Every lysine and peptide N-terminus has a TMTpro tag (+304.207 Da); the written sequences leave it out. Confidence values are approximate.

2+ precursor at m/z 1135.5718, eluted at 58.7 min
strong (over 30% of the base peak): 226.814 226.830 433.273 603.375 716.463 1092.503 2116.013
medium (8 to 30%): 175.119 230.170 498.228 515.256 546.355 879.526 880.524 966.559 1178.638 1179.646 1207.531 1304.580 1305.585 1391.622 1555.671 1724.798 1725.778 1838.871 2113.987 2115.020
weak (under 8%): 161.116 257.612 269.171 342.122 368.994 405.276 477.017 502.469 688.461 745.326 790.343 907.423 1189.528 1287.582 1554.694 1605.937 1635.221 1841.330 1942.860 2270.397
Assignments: y1 = 175.12, y4 = 515.26, y7 = 907.42, y9 = 1092.50, y10 = 1207.53, y11 = 1304.58, y12 = 1391.62, y13 = 1554.69, y15 = 1724.80, b1 = 433.27, b2 = 546.36, b3 = 603.38, b4 = 716.46, b5 = 879.53, b6 = 966.56, b8 = 1178.64, y4-NH3 = 498.23, y10-H2O = 1189.53, a1 = 405.28, b8 isotope = 1179.65, y11 isotope = 1305.59
Assignment: QIGIYSPN(+0.98)GQQYTPQDR
Match probability: 99%
Other contenders: none close
Chemical formula: C93[13C]7H153N25[15N]2O33
Theoretical neutral mass: 2269.1300 Da
Bonds covered: 11 of 16
Neutral mass: 2269.129 Da
Residues the ladder does not order: G9-Q10, Q11-T13, P14-D16

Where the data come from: Digestion: trypsin. Recorded on Orbitrap Fusion Lumos.